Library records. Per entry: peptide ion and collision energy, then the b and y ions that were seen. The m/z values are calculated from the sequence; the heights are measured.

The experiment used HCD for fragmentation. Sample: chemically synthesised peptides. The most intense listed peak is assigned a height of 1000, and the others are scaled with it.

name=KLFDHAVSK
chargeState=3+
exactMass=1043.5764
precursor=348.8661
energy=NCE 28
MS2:
(147.113 902) [y1+]
(234.145 765) [y2+]
(242.186 65) [b2+]
(271.158 463) [y5++]
(321.174 357) [b5++]
(328.672 172) [y6++]
(333.213 320) [y3+]
(356.692 100) [b6++]
(402.206 351) [y7++]
(404.250 722) [y4+]
(504.282 158) [b4+]
(541.309 356) [y5+]
(641.341 81) [b5+]
(656.336 1000) [y6+]
(803.405 384) [y7+]

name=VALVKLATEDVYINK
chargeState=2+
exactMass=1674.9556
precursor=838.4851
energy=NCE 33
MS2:
(147.113 110) [y1+]
(171.113 352) [b2+]
(261.156 544) [y2+]
(284.197 1000) [b3+]
(374.240 221) [y3+]
(383.265 227) [b4+]
(491.248 16) [y8++]
(511.360 49) [b5+]
(520.803 75) [b10++]
(537.303 249) [y4+]
(570.337 15) [b11++]
(624.444 260) [b6+]
(636.372 157) [y5+]
(647.356 228) [y11++]
(695.481 111) [b7+]
(696.890 61) [y12++]
(751.398 78) [y6+]
(753.432 41) [y13++]
(788.951 36) [y14++]
(796.529 27) [b8+]
(880.441 63) [y7+]
(925.572 24) [b9+]
(981.489 196) [y8+]
(1040.599 189) [b10+]
(1052.526 397) [y9+]
(1139.667 152) [b11+]
(1165.610 414) [y10+]
(1293.705 305) [y11+]
(1302.730 87) [b12+]
(1392.773 81) [y12+]
(1415.814 24) [b13+]
(1505.857 10) [y13+]
(1529.857 12) [b14+]

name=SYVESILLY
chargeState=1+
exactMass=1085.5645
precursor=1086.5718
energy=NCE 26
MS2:
(251.103 114) [b2+]
(295.165 72) [y2+]
(350.171 196) [b3+]
(408.249 35) [y3+]
(479.214 388) [b4+]
(521.333 29) [y4+]
(566.246 392) [b5+]
(608.365 21) [y5+]
(679.330 741) [b6+]
(737.408 15) [y6+]
(792.414 1000) [b7+]
(836.476 12) [y7+]
(905.498 321) [b8+]

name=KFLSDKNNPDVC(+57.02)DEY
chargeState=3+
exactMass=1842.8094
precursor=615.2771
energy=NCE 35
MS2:
(182.081 1000) [y1+]
(276.171 79) [b2+]
(389.255 109) [b3+]
(474.251 64) [b8++]
(476.287 38) [b4+]
(522.777 34) [b9++]
(580.291 354) [b10++]
(591.314 85) [b5+]
(629.825 179) [b11++]
(709.840 31) [b12++]
(719.409 48) [b6+]
(767.354 185) [b13++]
(947.495 96) [b8+]
(1159.574 56) [b10+]

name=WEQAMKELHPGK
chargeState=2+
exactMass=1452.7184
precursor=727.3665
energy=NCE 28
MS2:
(147.113 124) [y1+]
(204.134 35) [y2+]
(301.187 1000) [y3+]
(316.129 142) [b2+]
(444.188 38) [b3+]
(569.805 214) [y10++]
(577.277 45) [b9++]
(634.327 145) [y11++]
(680.373 114) [y6+]
(808.468 63) [y7+]
(903.403 57) [b7+]
(939.508 129) [y8+]
(1010.545 187) [y9+]
(1016.487 67) [b8+]
(1138.604 130) [y10+]
(1153.546 520) [b9+]

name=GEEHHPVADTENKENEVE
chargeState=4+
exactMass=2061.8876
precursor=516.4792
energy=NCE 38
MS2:
(148.060 1000) [y1+]
(187.071 151) [b2+]
(247.129 93) [y2+]
(295.620 17) [b5++]
(316.114 14) [b3+]
(344.146 77) [b6++]
(376.171 7) [y3+]
(393.680 203) [b7++]
(429.199 110) [b8++]
(453.173 153) [b4+]
(486.712 221) [b9++]
(525.234 21) [b14+++]
(537.236 95) [b10++]
(546.246 14) [y9++]
(563.248 93) [b15+++]
(590.232 467) [b5+]
(601.757 65) [b11++]
(606.263 10) [b16+++]
(658.779 80) [b12++]
(687.284 32) [b6+]
(722.826 9) [b13++]
(786.353 82) [b7+]
(787.348 42) [b14++]
(844.369 20) [b15++]
(857.390 38) [b8+]
(972.417 58) [b9+]
(1003.440 7) [y17++]
(1073.465 14) [b10+]
(1202.507 24) [b11+]
(1316.550 25) [b12+]

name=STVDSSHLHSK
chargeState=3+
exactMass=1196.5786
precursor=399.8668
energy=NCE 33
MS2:
(147.113 1000) [y1+]
(189.087 281) [b2+]
(234.145 289) [y2+]
(311.177 164) [y5++]
(354.693 88) [y6++]
(371.204 393) [y3+]
(398.209 190) [y7++]
(455.723 389) [y8++]
(484.288 249) [y4+]
(621.347 152) [y5+]
(708.379 101) [y6+]
(795.411 172) [y7+]
(910.438 329) [y8+]

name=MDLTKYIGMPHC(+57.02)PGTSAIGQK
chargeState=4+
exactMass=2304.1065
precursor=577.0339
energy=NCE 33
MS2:
(147.113 390) [y1+]
(247.075 405) [b2+]
(275.171 53) [y2+]
(332.193 615) [y3+]
(360.159 96) [b3+]
(429.738 120) [y9++]
(445.277 430) [y4+]
(461.206 53) [b4+]
(509.753 50) [y10++]
(516.314 217) [y5+]
(578.282 116) [y11++]
(603.346 373) [y6+]
(626.809 466) [y12++]
(644.315 143) [b11++]
(649.326 101) [y18+++]
(704.394 144) [y7+]
(720.341 108) [b20+++]
(720.840 253) [y14++]
(725.363 191) [y20+++]
(752.365 259) [b6+]
(761.415 128) [y8+]
(777.382 180) [y15++]
(858.468 1000) [y9+]
(858.913 221) [y16++]
(865.449 48) [b7+]
(922.470 245) [b8+]
(922.961 49) [y17++]
(1018.499 273) [y10+]
(1053.511 49) [b9+]

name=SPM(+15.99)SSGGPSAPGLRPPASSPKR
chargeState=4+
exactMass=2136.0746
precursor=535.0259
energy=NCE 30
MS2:
(175.119 32) [y1+]
(185.092 24) [b2+]
(389.232 9) [y11+++]
(400.267 11) [y3+]
(419.159 12) [b4+]
(421.582 480) [y12+++]
(445.261 21) [y13+++]
(506.623 46) [y15+++]
(554.833 19) [y10++]
(574.331 18) [y5+]
(583.344 115) [y11++]
(620.234 89) [b7+]
(631.870 1000) [y12++]
(667.389 89) [y13++]
(710.905 98) [y14++]
(759.431 19) [y15++]
(804.319 44) [b9+]
(875.356 23) [b10+]

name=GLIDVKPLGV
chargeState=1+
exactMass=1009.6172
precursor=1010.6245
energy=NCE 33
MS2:
(118.086 9) [y1+]
(171.113 378) [b2+]
(284.197 240) [b3+]
(288.192 39) [y3+]
(385.245 275) [y4+]
(399.224 1000) [b4+]
(498.292 263) [b5+]
(513.340 342) [y5+]
(612.408 74) [y6+]
(626.387 16) [b6+]
(723.440 107) [b7+]
(727.435 26) [y7+]
(836.524 52) [b8+]